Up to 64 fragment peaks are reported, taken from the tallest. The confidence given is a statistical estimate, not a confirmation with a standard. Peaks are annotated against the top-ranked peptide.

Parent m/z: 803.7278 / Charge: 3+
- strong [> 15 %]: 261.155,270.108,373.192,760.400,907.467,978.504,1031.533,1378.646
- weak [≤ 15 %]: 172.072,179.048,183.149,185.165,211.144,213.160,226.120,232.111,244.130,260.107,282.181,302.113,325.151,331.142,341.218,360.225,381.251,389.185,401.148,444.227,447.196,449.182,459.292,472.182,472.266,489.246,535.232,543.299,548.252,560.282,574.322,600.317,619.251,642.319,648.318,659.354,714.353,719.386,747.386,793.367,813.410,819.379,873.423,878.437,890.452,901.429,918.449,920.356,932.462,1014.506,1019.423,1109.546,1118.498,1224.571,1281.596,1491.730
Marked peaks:
| m/z | ion |
|---|---|
| 261.16 | y2+ |
| 360.23 | y3+ |
| 459.29 | y4+ |
| 574.32 | y5+ |
| 760.40 | y6+ |
| 907.47 | y7+ |
| 978.50 | y8+ |
| 1109.55 | y9+ |
| 1224.57 | y10+ |
| 1281.60 | y11+ |
| 1378.65 | y12+ |
| 1491.73 | y13+ |
| 213.16 | b2+ |
| 373.19 | b3+ |
| 543.30 | b5+ |
| 600.32 | b6+ |
| 747.39 | b7+ |
| 918.45 | b9+ |
| 1031.53 | b10+ |
| 244.13 | y2-NH3+ |
| 901.43 | b9-NH3+ |
| 1014.51 | b10-NH3+ |
| 185.17 | a2+ |
| 719.39 | a7+ |
| 890.45 | a9+ |
| 172.07 | int(GN) |
| 183.15 | int(LP-CO) |
| 211.14 | int(LP) |
| 232.11 | int(C[Carbamidomethyl]V-CO) |
| 260.11 | int(C[Carbamidomethyl]V) |
| 270.11 | int(PGD) |
| 302.11 | int(WD) |
| 331.14 | int(C[Carbamidomethyl]VA) |
| 401.15 | int(PGDM) |
| 444.23 | int(LC[Carbamidomethyl]VA) |
| 449.18 | int(FWD) |
| 548.25 | int(FWDV) |
| 619.25 | int(PGDMAF) |
First choice: VLC[Carbamidomethyl]VAGFGNLPGDMAFWDVVNK, probability 0.99
Molecular formula: C110H165N27O30S2; Bond coverage: 17 of 21; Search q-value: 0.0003; Observed mass: 2408.162 Da; Order not shown by the fragments: V1-L2, V4-A5, G8-N9, N21-K22

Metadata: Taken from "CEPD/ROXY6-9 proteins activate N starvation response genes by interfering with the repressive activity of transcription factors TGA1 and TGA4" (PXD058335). The sample analysed here came from Arabidopsis thaliana. The sample: strain: Col-0; material: root; treatment: biotin 150 µM, 1 h; extract: streptavidin pull-down of biotinylated proteins. For digestion, trypsin was used. Instrument used: Q Exactive HF. Fragments with a clear isotope pattern were recalculated as singly charged ions.